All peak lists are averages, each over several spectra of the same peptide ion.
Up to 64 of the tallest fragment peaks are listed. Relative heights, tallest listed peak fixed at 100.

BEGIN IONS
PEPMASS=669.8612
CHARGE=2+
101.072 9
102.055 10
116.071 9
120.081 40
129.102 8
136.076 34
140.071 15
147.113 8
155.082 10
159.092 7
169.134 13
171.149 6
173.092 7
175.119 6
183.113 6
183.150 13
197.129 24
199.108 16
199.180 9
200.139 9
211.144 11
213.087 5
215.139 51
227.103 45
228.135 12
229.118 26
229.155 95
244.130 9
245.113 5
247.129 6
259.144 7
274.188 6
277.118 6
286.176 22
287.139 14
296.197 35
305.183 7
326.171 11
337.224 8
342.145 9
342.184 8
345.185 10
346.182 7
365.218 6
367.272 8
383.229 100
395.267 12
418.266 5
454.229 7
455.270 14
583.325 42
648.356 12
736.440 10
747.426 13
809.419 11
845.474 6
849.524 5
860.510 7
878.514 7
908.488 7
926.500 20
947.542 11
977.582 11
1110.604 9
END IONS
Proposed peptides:
  DIYSLVTELTGK: 0.90
PTMs: none; Chemical formula: C60H99N13O21; Intensity explained: 15%; Cleavages seen: 8 of 11
Explained peaks: 147.113 is y1 +K | 305.183 is y3 +TG | 418.266 is y4 +L | 648.356 is y6 +TE | 747.426 is y7 +V | 860.510 is y8 +L | 947.542 is y9 +S | 1110.604 is y10 +Y | 229.118 is b2 +DI | 129.102 is y1-H2O | 102.055 is Imm-E | 136.076 is Imm-Y

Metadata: Sample species: Escherichia coli. Fragmentation method: HCD.